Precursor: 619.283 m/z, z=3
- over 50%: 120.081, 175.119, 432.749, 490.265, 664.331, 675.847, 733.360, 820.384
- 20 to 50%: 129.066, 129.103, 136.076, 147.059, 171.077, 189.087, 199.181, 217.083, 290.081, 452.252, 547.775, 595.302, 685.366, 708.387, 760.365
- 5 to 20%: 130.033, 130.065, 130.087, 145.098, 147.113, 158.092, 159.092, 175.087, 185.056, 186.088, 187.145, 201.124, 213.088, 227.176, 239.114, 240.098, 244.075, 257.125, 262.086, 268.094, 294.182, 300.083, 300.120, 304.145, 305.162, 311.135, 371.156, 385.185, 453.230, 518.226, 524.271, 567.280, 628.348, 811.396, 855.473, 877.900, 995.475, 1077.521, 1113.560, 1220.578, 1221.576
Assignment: TDC[+71.0371]DIE[+14.0157]DDRLAAMFR
Assignment confidence: 40%
Next best: other, 60%
Precursor neutral mass: 1854.827 Da
Peak labels: 120.08 immonium F | 158.09 y1-NH3 | 175.12 y1 | 189.09 a2 | 217.08 b2 | 262.09 internal DC[+71.0371]-CO | 290.08 internal DC[+71.0371] | 305.16 y2-NH3 | 432.75 y7++ | 453.23 y3 | 490.27 y8++ | 524.27 y4 | 547.78 y9++ | 595.30 y5 | 675.85 y11++ | 708.39 y6 | 733.36 y12++ | 820.38 y13++ | 877.90 y14++ | 1077.52 y9-NH3 | 1220.58 y10-NH3 | 1221.58 y10-NH3 13C

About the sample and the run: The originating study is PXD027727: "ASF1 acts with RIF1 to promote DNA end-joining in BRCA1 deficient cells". Sample origin: Homo sapiens. The sample: strain: HEK293T; material: cells; genotype: SFB tag knock-in at endogenous RIF1 N-terminus; treatment: bait: SFB-RIF1; extract: soluble fraction, tandem affinity purification. Proteolytic enzyme: trypsin. For these measurements the instrument was Q Exactive HF and fragmentation was done by HCD.